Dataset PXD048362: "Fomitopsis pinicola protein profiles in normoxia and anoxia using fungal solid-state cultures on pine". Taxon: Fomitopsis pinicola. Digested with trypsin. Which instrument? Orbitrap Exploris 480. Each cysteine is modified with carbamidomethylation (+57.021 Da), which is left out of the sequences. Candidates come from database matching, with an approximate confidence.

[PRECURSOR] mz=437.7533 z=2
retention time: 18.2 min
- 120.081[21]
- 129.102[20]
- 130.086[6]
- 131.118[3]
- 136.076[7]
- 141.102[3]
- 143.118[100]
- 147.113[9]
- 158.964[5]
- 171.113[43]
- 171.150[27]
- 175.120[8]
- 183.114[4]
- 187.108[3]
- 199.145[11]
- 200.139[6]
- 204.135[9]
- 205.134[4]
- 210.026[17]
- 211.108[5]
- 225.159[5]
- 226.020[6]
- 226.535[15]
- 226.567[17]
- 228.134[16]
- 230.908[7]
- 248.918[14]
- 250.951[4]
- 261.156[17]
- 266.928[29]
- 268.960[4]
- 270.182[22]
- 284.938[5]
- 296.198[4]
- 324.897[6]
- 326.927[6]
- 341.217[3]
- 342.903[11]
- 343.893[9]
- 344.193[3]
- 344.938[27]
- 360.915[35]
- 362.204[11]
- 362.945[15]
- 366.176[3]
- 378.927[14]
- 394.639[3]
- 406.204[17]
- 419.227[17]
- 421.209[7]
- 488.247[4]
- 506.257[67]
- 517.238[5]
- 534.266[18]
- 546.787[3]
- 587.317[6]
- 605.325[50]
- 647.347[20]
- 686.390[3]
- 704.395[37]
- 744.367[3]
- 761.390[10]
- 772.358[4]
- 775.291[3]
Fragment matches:
mz,ion
147.113,y1 +K
204.135,y2 +G
261.156,y3 +G
362.204,y4 +T
419.227,y5 +G
506.257,y6 +S
605.325,y7 +V
704.395,y8 +V
171.113,b2 +GI
270.182,b3 +V
129.102,y1-H2O
130.086,y1-NH3
187.108,y2-NH3
344.193,y4-H2O
488.247,y6-H2O
587.317,y7-H2O
686.390,y8-H2O
143.118,a2
171.150,internal VV-CO
199.145,internal VV
Candidates: {"GIVVSGTGGK": "99%"}
Modifications: none | Mass error: +0.1 ppm | Bond coverage: 8 of 9 | Protein match: D-isomer specific 2-hydroxyacid dehydrogenase NAD-binding domain-containing protein (FOMPIDRAFT_51222, S8EL00) | Residues: 99-108 | Observed mass: 873.492 Da | Order not fixed by the main ion series: G1-I2